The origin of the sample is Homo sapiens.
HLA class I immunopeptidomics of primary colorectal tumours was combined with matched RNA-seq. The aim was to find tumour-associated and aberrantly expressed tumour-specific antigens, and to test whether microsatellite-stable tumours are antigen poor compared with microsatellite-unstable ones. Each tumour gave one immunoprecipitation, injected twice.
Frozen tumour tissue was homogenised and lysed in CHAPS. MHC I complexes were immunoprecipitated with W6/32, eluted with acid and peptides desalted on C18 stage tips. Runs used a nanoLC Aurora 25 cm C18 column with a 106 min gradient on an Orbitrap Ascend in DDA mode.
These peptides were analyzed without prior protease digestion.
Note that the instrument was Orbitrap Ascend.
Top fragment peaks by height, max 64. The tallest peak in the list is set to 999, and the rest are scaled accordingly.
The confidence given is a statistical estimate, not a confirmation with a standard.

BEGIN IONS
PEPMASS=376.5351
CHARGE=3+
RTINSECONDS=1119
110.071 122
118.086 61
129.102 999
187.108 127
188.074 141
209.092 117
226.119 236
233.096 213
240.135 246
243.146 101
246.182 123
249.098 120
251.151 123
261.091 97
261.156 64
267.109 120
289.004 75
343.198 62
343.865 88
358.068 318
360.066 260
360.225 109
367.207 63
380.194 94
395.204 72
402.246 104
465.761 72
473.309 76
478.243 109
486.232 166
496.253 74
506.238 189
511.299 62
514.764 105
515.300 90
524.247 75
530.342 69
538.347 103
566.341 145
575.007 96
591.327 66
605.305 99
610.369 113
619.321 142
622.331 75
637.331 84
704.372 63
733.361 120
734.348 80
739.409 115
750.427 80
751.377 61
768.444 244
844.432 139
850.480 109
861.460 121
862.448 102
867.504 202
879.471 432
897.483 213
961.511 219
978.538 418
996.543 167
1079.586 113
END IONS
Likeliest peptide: MEKEHLNKV 0.99
Modified residues: none
Formula: C48H82N14O15S
Theoretical neutral mass: 1126.5805 Da
Explained intensity: 24%
Bonds covered: 8 of 8
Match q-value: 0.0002
Protein: Kinesin-1 heavy chain (KIF5B, P33176)
Protein positions: 683-691
Species: Homo sapiens
Observed mass: 1126.583 Da
Order taken from the database: none
Explained peaks:
110.071  immonium H
118.086  y1
233.096  a2
246.182  y2
261.091  b2
343.198  y3-NH3
360.225  y3
380.194  EHL internal
395.204  KEH internal
473.309  y4
524.247  EKEH internal
610.369  y5
739.409  y6
850.480  y7-NH3
867.504  y7
978.538  y8-H2O
996.543  y8